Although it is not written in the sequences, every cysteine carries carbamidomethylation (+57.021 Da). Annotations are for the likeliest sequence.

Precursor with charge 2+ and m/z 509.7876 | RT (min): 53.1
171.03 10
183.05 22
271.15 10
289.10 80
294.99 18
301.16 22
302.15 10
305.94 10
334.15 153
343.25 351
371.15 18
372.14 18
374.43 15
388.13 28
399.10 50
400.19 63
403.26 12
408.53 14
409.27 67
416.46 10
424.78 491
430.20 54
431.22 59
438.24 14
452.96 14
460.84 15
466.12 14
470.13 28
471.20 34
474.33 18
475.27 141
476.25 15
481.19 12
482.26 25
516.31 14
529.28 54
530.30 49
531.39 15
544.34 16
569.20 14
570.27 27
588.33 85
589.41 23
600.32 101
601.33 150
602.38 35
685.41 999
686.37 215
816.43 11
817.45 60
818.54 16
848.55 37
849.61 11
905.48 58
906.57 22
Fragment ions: y3 +NVR = 388.13 | y4 +S = 475.27 | y5 +I = 588.33 | y6 +P = 685.41 | y6²⁺ = 343.25 | y7 +Y = 848.55 | y7²⁺ = 424.78 | y8 +G = 905.48 | b3 +IGY = 334.15 | b4 +P = 431.22 | y5-H2O = 570.27 | y4 M+1 = 476.25 | y5 M+1 = 589.41 | y6 M+1 = 686.37 | y7 M+1 = 849.61 | y8 M+1 = 906.57
Top candidate: IGYPISNVR (0.99)
Modified residues: none
Elemental formula: C46H75N13O13
Bond coverage: 6 of 8
Source protein: Energy-coupling factor transporter ATP-binding protein EcfA2 (ecfA2, Q601T6)
Position in protein: 272-280
Neutral mass: 1017.561 Da

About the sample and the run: The study covers Mesomycoplasma hyopneumoniae 232 and Mycoplasma feriruminatoris. Sample details: strain: 232; material: cells; medium: Hayflick medium without glucose with 0.5% sodium pyruvate; time: 48 h growth. Proteins were cut into peptides with trypsin. Instrument: LTQ Orbitrap Velos (fragmentation by CID). Fragments were measured at unit resolution, so match them within 0.5 m/z.